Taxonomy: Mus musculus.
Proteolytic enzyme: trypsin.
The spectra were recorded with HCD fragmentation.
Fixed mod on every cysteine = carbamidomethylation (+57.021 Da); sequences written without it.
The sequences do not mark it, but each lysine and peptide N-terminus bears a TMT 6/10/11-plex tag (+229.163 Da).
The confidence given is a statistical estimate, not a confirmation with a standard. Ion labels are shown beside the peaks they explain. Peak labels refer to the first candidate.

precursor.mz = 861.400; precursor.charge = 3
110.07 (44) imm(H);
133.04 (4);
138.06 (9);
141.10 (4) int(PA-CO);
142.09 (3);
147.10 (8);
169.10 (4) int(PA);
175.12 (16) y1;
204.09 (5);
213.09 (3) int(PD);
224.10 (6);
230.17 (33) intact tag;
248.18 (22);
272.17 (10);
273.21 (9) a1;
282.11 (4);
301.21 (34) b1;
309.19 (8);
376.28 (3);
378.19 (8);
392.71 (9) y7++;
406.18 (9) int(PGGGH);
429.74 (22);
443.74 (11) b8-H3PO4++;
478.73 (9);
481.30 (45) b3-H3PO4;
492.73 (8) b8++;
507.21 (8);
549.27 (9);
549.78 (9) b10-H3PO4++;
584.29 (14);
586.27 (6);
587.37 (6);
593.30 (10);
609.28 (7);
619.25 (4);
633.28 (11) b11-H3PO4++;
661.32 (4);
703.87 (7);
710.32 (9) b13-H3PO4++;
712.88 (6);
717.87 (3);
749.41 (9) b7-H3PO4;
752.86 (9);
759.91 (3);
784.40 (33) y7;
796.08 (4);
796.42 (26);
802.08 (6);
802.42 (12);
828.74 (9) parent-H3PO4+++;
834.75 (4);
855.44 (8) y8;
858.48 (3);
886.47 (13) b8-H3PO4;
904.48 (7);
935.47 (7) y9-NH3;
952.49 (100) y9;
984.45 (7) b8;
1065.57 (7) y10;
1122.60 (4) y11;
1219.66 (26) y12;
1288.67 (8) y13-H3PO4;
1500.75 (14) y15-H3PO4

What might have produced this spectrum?
1. APT(ph)PGGGHPDS(ph)PGLPAPAGQQQR, confident

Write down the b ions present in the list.
b1 and b8.